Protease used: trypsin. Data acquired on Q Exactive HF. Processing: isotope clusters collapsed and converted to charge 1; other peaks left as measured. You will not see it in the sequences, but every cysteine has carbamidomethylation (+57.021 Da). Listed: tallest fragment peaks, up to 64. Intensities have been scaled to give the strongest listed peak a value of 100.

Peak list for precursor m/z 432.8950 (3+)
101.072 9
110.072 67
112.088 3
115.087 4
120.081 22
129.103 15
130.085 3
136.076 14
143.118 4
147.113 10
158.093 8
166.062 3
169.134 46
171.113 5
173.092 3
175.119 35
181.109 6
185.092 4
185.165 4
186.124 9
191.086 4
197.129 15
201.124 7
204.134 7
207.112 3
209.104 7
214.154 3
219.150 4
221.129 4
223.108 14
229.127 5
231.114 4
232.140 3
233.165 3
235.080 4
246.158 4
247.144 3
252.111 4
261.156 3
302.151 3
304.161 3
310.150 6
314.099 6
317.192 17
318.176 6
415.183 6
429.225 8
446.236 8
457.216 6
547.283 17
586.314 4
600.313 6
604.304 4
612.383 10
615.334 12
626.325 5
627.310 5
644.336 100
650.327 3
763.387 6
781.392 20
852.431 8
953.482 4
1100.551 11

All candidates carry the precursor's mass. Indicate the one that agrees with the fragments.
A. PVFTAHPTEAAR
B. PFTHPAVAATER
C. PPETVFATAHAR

A

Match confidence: high
Labelled peaks: 175.119 is y1, 246.158 is y2, 317.192 is y3, 446.236 is y4, 547.283 is y5, 644.336 is y6, 781.392 is y7, 852.431 is y8, 953.482 is y9, 1100.551 is y10, 600.313 is y11^2, 197.129 is b2, 158.093 is y1-17, 229.127 is y2-17, 626.325 is y6-18, 627.310 is y6-17, 763.387 is y7-18, 169.134 is a2, 173.092 is internal TA, 181.109 is internal AH-28, 209.104 is internal AH, 219.150 is internal VF-28, 247.144 is internal VF, 310.150 is internal TAH, 110.072 is H immonium, 112.088 is R-17 immonium, 120.081 is F immonium